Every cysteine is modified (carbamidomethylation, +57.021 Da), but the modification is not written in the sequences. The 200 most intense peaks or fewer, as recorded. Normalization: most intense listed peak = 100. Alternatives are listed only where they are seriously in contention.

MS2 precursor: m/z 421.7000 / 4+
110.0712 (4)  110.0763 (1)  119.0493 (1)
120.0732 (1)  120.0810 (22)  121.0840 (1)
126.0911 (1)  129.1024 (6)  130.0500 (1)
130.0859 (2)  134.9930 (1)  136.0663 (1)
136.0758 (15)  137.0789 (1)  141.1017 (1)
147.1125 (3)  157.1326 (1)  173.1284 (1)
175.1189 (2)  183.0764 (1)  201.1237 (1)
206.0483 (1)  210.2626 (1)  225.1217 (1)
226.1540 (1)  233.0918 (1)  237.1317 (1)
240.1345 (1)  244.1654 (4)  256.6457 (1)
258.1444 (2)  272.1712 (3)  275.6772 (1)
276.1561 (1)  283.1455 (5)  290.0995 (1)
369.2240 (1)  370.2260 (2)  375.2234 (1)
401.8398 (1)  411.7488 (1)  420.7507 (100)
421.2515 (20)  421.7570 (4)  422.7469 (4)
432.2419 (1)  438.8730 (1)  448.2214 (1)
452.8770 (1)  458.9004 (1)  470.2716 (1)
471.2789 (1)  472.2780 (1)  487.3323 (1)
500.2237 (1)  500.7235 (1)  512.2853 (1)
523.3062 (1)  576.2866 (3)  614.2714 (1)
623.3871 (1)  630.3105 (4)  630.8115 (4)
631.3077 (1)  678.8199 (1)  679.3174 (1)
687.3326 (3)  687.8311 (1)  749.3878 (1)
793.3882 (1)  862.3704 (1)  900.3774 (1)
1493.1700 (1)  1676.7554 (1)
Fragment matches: 120.08 imm F; 136.08 imm Y; 129.10 y1-H2O; 283.15 a2; 110.07 imm H; 630.81 y10 2+ M+1; 630.31 y10 2+; 147.11 y1; 687.33 y11 2+; 130.09 y1-NH3; 258.14 y2-H2O; 678.82 y11-NH3 2+; 512.29 y4; 679.32 y11-NH3 2+ M+1; 276.16 y2; 375.22 y3; 631.31 y10 2+ M+2; 687.83 y11 2+ M+1; 137.08 imm Y M+1; 121.08 imm F M+1; 256.65 y4 2+
Putative peptide: FYNSNRDFQHVEK, probability 0.90
Modifications: none
Error: -5.5 ppm
Share of listed intensity explained: 31%
From protein: Signal-transducing adaptor protein 2 (STAP2, Q9UGK3)
Location: 50-62
Species: Homo sapiens
Measured neutral mass: 1682.771 Da
Order taken from the database: F1-Y2, S4-Q9

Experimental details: Material from Homo sapiens was analysed. Fragmentation = HCD.